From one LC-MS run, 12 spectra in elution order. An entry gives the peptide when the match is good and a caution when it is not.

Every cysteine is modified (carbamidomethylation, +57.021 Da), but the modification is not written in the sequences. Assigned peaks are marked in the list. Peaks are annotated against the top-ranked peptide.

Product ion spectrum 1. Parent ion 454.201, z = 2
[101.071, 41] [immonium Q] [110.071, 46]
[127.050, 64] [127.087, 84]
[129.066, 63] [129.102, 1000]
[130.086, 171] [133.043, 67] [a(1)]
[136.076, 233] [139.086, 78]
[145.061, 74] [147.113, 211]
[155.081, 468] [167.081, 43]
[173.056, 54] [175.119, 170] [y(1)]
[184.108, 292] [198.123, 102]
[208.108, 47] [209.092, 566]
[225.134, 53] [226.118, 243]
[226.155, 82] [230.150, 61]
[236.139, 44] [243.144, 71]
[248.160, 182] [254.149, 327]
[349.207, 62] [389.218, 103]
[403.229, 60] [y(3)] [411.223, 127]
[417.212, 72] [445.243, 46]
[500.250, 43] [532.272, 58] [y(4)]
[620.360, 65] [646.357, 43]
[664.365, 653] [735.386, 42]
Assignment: CSQELDR
Confidence: uncertain, 60%
Precursor neutral mass: 906.387 Da

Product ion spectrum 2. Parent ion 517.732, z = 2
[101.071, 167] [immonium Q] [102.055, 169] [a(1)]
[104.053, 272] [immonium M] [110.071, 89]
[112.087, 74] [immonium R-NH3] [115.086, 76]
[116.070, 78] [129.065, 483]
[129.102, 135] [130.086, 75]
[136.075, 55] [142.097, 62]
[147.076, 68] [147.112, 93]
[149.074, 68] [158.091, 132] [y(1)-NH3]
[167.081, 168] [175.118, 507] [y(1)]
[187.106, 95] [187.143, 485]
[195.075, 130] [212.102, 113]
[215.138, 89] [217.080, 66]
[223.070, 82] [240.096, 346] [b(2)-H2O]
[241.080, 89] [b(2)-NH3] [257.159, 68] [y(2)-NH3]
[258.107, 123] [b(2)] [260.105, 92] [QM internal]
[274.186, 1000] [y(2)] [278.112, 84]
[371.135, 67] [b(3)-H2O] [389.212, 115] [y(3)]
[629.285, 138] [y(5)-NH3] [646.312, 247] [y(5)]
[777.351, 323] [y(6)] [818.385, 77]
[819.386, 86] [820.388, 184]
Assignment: EQMQEDVR
Confidence: probable, 90%
Share of listed intensity explained: 57%; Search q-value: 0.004; Precursor neutral mass: 1033.449 Da

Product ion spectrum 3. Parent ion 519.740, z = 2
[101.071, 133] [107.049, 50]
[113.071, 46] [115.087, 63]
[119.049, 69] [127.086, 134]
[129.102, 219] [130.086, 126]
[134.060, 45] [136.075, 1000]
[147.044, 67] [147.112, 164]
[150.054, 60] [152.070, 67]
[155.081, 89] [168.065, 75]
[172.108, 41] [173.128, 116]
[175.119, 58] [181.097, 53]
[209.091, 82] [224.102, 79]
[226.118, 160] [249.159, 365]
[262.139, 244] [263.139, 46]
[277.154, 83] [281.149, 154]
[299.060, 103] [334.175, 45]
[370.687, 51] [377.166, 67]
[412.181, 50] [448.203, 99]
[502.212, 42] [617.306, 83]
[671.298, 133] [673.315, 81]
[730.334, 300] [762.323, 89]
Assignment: no confident match
Precursor neutral mass: 1037.465 Da

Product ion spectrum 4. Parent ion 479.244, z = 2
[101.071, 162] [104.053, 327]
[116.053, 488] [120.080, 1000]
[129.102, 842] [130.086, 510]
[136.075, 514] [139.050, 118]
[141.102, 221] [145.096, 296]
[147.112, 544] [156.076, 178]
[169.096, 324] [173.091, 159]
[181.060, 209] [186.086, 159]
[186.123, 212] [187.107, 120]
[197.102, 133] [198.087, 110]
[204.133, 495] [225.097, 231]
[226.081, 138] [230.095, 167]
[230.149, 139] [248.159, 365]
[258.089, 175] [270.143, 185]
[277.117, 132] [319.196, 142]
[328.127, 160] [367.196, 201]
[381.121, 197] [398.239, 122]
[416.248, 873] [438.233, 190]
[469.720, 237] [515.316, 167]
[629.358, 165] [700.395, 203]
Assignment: no peptide assigned
Precursor neutral mass: 956.473 Da

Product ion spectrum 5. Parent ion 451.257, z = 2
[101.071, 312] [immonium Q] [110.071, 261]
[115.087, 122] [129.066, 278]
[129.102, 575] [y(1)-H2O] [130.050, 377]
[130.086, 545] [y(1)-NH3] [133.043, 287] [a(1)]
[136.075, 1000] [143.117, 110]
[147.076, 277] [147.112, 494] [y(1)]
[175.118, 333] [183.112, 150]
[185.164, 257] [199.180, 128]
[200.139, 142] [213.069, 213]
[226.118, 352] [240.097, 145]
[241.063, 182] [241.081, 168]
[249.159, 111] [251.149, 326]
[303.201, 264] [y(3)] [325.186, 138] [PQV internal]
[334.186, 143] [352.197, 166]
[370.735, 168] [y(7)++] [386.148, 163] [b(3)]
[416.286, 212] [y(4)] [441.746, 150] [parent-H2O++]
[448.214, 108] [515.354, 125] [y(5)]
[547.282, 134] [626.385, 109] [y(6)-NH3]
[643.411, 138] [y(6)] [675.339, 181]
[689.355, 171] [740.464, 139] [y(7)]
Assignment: CPQVIGVK at M+1
Confidence: probable, 90%
Share of listed intensity explained: 40%; Precursor neutral mass: 900.499 Da (M+1 peak)

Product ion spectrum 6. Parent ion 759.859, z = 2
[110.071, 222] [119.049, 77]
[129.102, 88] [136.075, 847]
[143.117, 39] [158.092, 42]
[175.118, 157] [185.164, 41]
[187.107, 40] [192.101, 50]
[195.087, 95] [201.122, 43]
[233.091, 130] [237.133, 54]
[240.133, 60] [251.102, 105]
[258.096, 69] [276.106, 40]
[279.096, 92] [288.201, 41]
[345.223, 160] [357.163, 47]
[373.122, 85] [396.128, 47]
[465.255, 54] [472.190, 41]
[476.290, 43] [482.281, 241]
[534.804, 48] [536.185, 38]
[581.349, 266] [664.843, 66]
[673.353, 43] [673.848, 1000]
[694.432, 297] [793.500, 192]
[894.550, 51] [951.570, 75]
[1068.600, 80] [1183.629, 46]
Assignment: unknown
Precursor neutral mass: 1517.703 Da

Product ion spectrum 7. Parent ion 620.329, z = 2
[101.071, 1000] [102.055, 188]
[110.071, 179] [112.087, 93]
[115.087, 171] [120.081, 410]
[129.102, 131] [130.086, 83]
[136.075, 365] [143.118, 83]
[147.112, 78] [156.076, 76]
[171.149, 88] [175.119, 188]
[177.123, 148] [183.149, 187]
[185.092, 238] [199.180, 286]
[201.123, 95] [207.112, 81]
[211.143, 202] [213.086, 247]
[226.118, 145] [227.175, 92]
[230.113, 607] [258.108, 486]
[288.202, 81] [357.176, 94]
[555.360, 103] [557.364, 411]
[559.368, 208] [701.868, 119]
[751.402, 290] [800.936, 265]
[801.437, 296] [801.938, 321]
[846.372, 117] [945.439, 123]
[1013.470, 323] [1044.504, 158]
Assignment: not identified
Precursor neutral mass: 1238.643 Da

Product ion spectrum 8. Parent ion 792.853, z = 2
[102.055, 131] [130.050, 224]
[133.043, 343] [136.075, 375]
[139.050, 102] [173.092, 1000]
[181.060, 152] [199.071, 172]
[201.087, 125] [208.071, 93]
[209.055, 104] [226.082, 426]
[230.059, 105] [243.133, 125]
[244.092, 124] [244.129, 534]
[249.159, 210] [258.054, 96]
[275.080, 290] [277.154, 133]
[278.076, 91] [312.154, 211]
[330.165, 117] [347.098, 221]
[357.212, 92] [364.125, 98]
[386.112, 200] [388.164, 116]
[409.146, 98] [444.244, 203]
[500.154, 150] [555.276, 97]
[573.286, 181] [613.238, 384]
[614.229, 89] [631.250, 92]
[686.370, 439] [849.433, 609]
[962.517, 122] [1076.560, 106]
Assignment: unassigned
Precursor neutral mass: 1583.691 Da

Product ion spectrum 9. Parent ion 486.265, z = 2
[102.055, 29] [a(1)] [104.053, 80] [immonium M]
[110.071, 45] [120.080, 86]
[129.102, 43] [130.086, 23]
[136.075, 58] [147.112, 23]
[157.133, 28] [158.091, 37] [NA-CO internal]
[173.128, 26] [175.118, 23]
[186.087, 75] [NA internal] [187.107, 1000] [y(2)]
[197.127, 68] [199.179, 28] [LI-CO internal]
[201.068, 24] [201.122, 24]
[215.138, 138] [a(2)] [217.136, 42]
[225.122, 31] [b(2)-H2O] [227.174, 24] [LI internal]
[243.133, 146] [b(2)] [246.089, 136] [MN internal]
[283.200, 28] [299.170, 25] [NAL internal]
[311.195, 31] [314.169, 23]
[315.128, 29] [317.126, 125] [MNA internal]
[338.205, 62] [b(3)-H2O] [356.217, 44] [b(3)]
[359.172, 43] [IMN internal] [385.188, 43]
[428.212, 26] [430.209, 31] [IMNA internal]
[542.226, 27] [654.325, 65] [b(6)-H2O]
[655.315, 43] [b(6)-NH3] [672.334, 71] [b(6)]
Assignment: ELIMNALPA
Confidence: uncertain, 60%
Precursor neutral mass: 970.515 Da

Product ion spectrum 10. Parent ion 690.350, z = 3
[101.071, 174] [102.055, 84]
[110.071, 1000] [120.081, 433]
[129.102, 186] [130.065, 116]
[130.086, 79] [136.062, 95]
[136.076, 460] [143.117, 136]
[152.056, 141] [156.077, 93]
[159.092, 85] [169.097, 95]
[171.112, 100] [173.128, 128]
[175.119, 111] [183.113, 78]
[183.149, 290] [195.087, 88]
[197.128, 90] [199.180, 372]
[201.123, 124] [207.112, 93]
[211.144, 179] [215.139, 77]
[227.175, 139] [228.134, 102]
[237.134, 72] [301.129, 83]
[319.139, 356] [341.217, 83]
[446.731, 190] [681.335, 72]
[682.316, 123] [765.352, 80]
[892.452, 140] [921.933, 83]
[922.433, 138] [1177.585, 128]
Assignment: no confident match
Precursor neutral mass: 2068.028 Da

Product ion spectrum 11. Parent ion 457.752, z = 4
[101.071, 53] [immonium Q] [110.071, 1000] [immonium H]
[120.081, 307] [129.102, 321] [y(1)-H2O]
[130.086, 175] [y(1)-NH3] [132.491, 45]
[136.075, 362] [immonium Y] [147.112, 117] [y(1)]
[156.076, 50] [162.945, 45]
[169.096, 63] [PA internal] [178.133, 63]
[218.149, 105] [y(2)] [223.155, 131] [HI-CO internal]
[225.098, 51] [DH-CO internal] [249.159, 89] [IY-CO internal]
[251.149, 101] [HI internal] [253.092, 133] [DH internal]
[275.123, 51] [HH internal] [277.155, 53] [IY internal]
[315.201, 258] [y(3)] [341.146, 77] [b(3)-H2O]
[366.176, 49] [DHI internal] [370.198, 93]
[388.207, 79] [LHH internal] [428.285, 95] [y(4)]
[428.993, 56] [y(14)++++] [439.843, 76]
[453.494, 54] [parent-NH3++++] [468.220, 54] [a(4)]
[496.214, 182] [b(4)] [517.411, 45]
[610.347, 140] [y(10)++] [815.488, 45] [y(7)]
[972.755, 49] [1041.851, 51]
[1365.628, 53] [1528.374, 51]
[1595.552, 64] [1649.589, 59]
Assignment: DKDHIYLQLHHLPAK
Confidence: secure, 98%
Share of listed intensity explained: 79%; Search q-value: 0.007; Precursor neutral mass: 1826.979 Da

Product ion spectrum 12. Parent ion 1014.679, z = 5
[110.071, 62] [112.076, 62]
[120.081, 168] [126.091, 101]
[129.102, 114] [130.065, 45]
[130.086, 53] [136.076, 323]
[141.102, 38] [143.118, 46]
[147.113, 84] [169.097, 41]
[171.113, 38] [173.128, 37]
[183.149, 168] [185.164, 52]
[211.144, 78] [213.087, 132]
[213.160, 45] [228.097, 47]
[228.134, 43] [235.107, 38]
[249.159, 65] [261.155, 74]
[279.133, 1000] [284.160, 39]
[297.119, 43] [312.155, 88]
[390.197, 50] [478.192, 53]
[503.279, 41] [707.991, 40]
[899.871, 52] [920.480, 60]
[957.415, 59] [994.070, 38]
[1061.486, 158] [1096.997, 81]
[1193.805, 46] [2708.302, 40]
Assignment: no reliable match
Precursor neutral mass: 5068.359 Da

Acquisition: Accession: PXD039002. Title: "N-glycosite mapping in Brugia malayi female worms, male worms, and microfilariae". The sample was prepared from Brugia malayi. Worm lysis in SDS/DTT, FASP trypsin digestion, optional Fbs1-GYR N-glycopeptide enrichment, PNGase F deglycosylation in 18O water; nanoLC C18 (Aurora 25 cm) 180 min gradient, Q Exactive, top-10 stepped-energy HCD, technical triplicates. Recorded for this sample: material: microfilariae; time: microfilariae; treatment: PNGase F deglycosylation in 18O water; extract: total tryptic peptides (no enrichment). The digestion used trypsin. Instrument = Q Exactive; fragmentation = HCD.